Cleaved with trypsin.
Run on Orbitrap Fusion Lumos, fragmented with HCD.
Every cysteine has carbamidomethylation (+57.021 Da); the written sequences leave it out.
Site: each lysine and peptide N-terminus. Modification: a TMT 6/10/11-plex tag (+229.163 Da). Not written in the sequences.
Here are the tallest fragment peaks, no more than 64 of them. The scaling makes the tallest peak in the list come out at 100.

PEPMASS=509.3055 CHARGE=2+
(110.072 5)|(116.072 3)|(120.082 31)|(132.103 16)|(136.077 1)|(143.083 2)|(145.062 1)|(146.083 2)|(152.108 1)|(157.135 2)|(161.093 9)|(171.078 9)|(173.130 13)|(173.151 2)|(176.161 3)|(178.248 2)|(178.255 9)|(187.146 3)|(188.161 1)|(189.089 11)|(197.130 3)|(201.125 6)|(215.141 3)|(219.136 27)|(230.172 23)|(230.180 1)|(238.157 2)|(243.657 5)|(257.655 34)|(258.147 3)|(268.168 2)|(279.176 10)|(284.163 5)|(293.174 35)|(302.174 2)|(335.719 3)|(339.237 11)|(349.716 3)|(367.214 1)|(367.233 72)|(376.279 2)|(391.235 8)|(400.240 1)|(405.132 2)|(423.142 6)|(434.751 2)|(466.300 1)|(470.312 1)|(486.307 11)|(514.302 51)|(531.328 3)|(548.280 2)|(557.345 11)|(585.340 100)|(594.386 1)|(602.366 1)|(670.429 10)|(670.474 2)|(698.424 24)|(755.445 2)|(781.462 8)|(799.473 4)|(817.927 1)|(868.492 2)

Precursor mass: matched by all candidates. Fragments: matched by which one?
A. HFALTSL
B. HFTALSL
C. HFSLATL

Option A, HFALTSL.

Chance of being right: 0.98
Peak identities: 110.072 = H immonium, 120.082 = F immonium, 132.103 = y1, 161.093 = int. TS-CO, 171.078 = int. TS-H2O, 187.146 = int. LT-CO, 189.089 = int. TS, 197.130 = int. LT-H2O, 201.125 = y2-H2O, 215.141 = int. LT, 219.136 = y2, 230.172 = tag ion, 302.174 = y3-H2O, 339.237 = a1, 349.716 = b4++, 367.233 = b1, 391.235 = b5-H2O++, 400.240 = b5++, 434.751 = b6-H2O++, 486.307 = a2, 514.302 = b2, 557.345 = a3, 585.340 = b3, 670.429 = a4, 698.424 = b4, 781.462 = b5-H2O, 799.473 = b5, 868.492 = b6-H2O